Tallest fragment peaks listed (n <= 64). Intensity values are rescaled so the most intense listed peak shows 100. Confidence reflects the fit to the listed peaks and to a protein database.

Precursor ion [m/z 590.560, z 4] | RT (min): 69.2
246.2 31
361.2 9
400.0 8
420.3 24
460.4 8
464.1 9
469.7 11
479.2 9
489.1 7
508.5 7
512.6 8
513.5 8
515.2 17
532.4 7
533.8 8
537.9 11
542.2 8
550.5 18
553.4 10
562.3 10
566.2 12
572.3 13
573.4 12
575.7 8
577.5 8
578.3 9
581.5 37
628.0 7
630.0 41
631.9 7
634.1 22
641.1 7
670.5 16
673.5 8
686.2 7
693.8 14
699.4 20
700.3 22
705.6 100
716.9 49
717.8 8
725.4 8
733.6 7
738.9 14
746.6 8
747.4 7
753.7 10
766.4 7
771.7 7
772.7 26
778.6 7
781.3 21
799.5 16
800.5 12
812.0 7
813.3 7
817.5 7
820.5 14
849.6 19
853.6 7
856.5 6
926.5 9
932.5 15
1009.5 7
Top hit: LDRDSLVQSSPHVALSH[+57.0215]VDAR 0.80
Neutral mass: 2358.211 Da
What each peak is: {"y2": 246.2, "y3": 361.2, "y4": 460.4, "y10++": 581.5, "y11++": 630.0, "y12++": 673.5, "y13++": 716.9, "b6": 700.3, "b7": 799.5, "b13+++": 479.2, "b14++": 753.7, "b16++": 853.6, "b19+++": 705.6}

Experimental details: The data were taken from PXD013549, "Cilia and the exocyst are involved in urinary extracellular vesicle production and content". Taxon: Canis lupus familiaris. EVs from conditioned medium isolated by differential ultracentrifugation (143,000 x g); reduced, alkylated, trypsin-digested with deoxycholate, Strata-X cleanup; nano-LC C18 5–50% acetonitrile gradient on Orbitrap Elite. Sample conditions: strain: MDCK; material: extracellular vesicles from conditioned medium; medium: MEM with 5% exosome-depleted FBS; extract: ultracentrifugation pellet, tryptic digest. Protease: trypsin. Acquired on LTQ Orbitrap Elite. MS2 resolution: low (0.5 m/z tolerance).